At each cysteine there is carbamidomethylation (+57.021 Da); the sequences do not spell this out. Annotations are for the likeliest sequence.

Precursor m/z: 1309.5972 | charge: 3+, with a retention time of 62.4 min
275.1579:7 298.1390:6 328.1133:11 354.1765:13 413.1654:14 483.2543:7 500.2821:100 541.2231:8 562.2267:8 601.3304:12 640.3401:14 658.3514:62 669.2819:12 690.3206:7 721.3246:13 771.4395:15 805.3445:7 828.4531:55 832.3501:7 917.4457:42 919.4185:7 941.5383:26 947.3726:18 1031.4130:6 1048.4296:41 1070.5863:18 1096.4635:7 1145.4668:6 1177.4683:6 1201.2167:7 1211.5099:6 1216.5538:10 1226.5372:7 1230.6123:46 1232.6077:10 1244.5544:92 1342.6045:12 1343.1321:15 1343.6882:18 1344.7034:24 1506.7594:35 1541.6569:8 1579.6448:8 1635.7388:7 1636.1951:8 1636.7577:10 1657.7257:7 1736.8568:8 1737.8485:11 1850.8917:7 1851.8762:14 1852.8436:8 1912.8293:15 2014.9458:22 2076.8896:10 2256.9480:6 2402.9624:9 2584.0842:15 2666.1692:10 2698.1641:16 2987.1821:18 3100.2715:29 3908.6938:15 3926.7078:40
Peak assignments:
500.2821	y4
601.3304	y5 +T
658.3514	y6 +G
771.4395	y7 +I
828.4531	y8 +G
941.5383	y9 +I
1070.5863	y10 +E
1230.6123	y11 +C
1343.6882	y12 +L
1506.7594	y13 +Y
1736.8568	y15 +TE
1851.8762	y16 +D
2014.9458	y17 +Y
328.1133	b3 +PDD
562.2267	b5 +PH
690.3206	b6 +K
805.3445	b7 +D
1048.4296	b9 +NE
1244.5544	b11 +PV
1912.8293	b17
2584.0842	b22
483.2543	y4-NH3
640.3401	y6-H2O
917.4457	y16-H2O^2
2666.1692	y23-NH3
1031.4130	b9-NH3
1226.5372	b11-H2O
1216.5538	a11
298.1390	PAE internal
354.1765	PQQ internal
413.1654	PAED internal
541.2231	PAEDQ internal
669.2819	PAEDQQ internal
721.3246	PHKDNE internal
1737.8485	y15 iso1
Assignment: PDDPHKDNEPVPAEDQQYDTEYLCEIGIGTPQQK (confidence 98%)
Modifications: only the fixed ones
Precursor mass error: +2.8 ppm
Intensity explained: 70%
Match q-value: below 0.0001
Protein: Peptidase A1 domain-containing protein (SMACR_07843, A0A8S8ZLD4)
Residues: 96-129
Organism: Sordaria macrospora
Observed mass: 3925.770 Da
Termini: one end was not made by the enzyme
Stretches of unproven order: P1-D3, P4-H5, N8-E9, P10-V11, P12-Q17, T20-E21, P31-K34

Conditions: Sample source (organism): Sordaria macrospora. Conditions of this sample: strain: R19027 (wild type); genotype: wild type; genome: PRJNA391581; material: mycelium; time: 7 days; medium: BMM liquid medium; method: trypsin digestion, pH 8. Proteins were digested with trypsin.